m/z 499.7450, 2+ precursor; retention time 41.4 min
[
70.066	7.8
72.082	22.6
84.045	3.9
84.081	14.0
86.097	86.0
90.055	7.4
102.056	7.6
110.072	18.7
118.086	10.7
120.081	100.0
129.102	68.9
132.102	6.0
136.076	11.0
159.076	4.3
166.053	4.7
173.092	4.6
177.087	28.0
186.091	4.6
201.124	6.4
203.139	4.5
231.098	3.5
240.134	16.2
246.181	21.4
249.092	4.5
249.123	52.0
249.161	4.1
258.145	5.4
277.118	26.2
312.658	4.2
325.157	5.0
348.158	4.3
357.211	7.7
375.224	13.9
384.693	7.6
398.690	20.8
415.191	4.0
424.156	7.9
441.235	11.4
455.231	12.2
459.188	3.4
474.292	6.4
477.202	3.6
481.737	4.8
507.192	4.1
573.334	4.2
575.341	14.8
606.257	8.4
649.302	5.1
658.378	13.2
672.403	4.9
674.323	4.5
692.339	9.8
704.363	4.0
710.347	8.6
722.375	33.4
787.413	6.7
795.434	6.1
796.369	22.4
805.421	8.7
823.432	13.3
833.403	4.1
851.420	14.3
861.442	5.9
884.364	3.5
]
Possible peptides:
1. FEM[+15.9949]TVEKV, confident, 99%
Modifications: oxidation on M3
Monoisotopic mass: 997.4790 Da
Cleavages seen: 7 of 7
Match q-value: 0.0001
Protein's organism: Homo sapiens
Precursor neutral mass: 997.475 Da
Ions assigned:
[
70.066	7.8 ?
72.082	22.6 immonium V
84.045	3.9 immonium E-H2O
84.081	14.0 immonium K-NH3
86.097	86.0 ?
90.055	7.4 ?
102.056	7.6 immonium E
110.072	18.7 ?
118.086	10.7 y1
120.081	100.0 immonium F
129.102	68.9 ?
132.102	6.0 ?
136.076	11.0 ?
159.076	4.3 ?
166.053	4.7 ?
173.092	4.6 ?
177.087	28.0 ?
186.091	4.6 ?
201.124	6.4 int. TV
203.139	4.5 ?
231.098	3.5 ?
240.134	16.2 int. EK-H2O
246.181	21.4 y2
249.092	4.5 int. M[+15.9949]T
249.123	52.0 a2
249.161	4.1 ?
258.145	5.4 int. EK
277.118	26.2 b2
312.658	4.2 ?
325.157	5.0 ?
348.158	4.3 int. M[+15.9949]TV
357.211	7.7 y3-H2O
375.224	13.9 y3
384.693	7.6 ?
398.690	20.8 ?
415.191	4.0 ?
424.156	7.9 b3
441.235	11.4 ?
455.231	12.2 ?
459.188	3.4 ?
474.292	6.4 y4
477.202	3.6 int. EM[+15.9949]TV
481.737	4.8 ?
507.192	4.1 b4-H2O
573.334	4.2 ?
575.341	14.8 y5
606.257	8.4 b5-H2O
649.302	5.1 ?
658.378	13.2 y6-CH4SO
672.403	4.9 ?
674.323	4.5 ?
692.339	9.8 ?
704.363	4.0 y6-H2O
710.347	8.6 ?
722.375	33.4 y6
787.413	6.7 ?
795.434	6.1 ?
796.369	22.4 ?
805.421	8.7 ?
823.432	13.3 ?
833.403	4.1 y7-H2O
851.420	14.3 y7
861.442	5.9 ?
884.364	3.5 ?
]

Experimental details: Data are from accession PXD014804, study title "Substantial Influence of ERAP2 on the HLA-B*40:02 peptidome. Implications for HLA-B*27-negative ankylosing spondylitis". Biological source: Homo sapiens. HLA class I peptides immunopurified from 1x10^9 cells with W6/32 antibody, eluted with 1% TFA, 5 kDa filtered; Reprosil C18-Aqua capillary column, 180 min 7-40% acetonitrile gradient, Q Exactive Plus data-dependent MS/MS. Recorded for this sample: strain: HMy2.C1R transfected with HLA-B*40:02; material: B lymphoblastoid cells; extract: HLA class I-bound peptides (W6/32 immunoaffinity, acid elution). The peptides were analyzed without enzymatic digestion. Precursor fragmentation: HCD.